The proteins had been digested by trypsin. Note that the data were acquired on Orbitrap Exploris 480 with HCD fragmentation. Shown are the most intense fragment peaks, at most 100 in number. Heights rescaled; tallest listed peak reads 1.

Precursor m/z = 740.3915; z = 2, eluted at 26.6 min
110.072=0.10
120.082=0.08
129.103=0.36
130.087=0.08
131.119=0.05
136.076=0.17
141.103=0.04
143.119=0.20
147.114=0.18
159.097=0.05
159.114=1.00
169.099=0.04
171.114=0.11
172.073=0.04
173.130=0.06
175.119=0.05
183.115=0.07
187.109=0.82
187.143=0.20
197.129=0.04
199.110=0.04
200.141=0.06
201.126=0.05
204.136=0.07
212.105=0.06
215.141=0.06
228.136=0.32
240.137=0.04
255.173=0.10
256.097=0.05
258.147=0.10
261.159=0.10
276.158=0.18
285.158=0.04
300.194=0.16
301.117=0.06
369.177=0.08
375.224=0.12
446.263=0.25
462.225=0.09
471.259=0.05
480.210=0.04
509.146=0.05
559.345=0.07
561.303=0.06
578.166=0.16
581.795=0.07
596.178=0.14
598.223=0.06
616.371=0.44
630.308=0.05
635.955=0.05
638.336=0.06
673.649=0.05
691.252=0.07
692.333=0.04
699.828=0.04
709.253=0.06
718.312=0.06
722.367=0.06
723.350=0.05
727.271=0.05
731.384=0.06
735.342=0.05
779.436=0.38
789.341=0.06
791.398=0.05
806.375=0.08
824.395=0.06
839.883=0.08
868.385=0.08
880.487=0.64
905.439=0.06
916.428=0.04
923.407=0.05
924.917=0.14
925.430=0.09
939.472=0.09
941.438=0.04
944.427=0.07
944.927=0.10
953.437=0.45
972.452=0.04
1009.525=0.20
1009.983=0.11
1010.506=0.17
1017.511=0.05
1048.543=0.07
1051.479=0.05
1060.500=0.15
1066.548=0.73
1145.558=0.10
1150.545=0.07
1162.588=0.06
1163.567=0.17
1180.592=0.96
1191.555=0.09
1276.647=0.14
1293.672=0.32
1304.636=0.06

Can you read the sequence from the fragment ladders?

Precursor (2+) at m/z 740.3915: neutral mass 1478.768 Da.

y ions read from the C-terminal end; the starting point is water plus a proton (19.018):
y1 147.114: +128.096 = K
y2 276.158: +129.044 = E
y3 375.224: +99.066 = V
y4 446.263: +71.039 = A
y5 559.345: +113.082 = L/I
y6 616.371: +57.026 = G
y7 779.436: +163.065 = Y
y8 880.487: +101.051 = T
y9 1009.525: +129.038 = E
y10 1066.548: +57.023 = G
y11 1180.592: +114.044 = N
y12 1293.672: +113.080 = L/I
Delta mass, final y ion to intact peptide (MH+): 186.10 = tentatively S + V, order unknown

b series, N-terminal residue first, counted from a proton (1.007):
b2 187.109: +186.102 = tentatively S + V, order unknown
b3 300.194: +113.085 = L/I
b5 471.259: +171.065 = tentatively G + N, order unknown

Result: (186.102 Da)LNGETYGLAVEK, incomplete where a mass is shown. L stands for leucine or isoleucine, which have the same mass.

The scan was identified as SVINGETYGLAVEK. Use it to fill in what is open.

- SV: calculated 186.100, observed 186.102
Whole peptide: calculated 1478.762 Da, measured 1478.768.

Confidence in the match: secure, 99%
Peak identities: 147.114 is y_1; 276.158 is y_2; 375.224 is y_3; 446.263 is y_4; 559.345 is y_5; 616.371 is y_6; 779.436 is y_7; 880.487 is y_8; 1009.525 is y_9; 1066.548 is y_10; 1180.592 is y_11; 1293.672 is y_12; 187.109 is b_2; 300.194 is b_3; 471.259 is b_5; 129.103 is y_1-18; 130.087 is y_1-17; 258.147 is y_2-18; 1048.543 is y_10-18; 1162.588 is y_11-18; 1163.567 is y_11-17; 581.795 is y_11-18^2; 1276.647 is y_12-17; 638.336 is y_12-18^2; 169.099 is b_2-18; 159.114 is a_2; 731.384 is parent-18^2; 143.119 is GL-28 internal; 171.114 is GL internal; 172.073 is NG internal; 200.141 is IN-28 internal; 228.136 is IN internal; 285.158 is ING internal; 301.117 is NGE internal; 136.076 is imm. Y